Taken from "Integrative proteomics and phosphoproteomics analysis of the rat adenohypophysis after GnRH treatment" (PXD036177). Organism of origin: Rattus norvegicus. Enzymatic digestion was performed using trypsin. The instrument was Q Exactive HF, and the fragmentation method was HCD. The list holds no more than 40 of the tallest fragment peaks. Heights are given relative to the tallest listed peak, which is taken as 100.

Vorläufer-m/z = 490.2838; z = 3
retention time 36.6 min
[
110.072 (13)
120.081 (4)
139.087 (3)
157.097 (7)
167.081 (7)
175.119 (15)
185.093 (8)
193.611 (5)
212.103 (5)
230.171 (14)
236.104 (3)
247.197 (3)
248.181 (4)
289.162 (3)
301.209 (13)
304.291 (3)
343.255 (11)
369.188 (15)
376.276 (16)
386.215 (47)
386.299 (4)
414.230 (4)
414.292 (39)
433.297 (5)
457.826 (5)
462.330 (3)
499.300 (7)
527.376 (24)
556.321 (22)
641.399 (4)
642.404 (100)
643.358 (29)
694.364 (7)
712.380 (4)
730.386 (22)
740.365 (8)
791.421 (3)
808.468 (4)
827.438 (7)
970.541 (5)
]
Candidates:
1. [+229.1629]-ALIDPSSGLPNR, 99%
PTMs: a TMT 6/10/11-plex tag on the N-terminus
Elemental formula: C61[13C]4H110N17[15N]O20
Calculated monoisotopic mass: 1467.8248 Da
Precursor error: +3.2 ppm
Bond coverage: 11 of 11
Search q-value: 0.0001
From protein: Proteasome inhibitor PI31 subunit (Psmf1, Q5XIU5)
Position in protein: 220-231
Protein's organism: Rattus norvegicus
Order taken from the database: none
Assigned peaks: 175.119 y1 | 289.162 y2 | 386.215 y3 | 193.611 y3++ | 499.300 y4 | 556.321 y5 | 643.358 y6 | 730.386 y7 | 827.438 y8 | 301.209 b1 | 414.292 b2 | 527.376 b3 | 642.404 b4 | 970.541 b8 | 369.188 y3-NH3 | 712.380 y7-H2O | 386.299 a2 | 157.097 int. PS-CO | 167.081 int. PS-H2O | 185.093 int. PS | 212.103 int. PN | 230.171 intact tag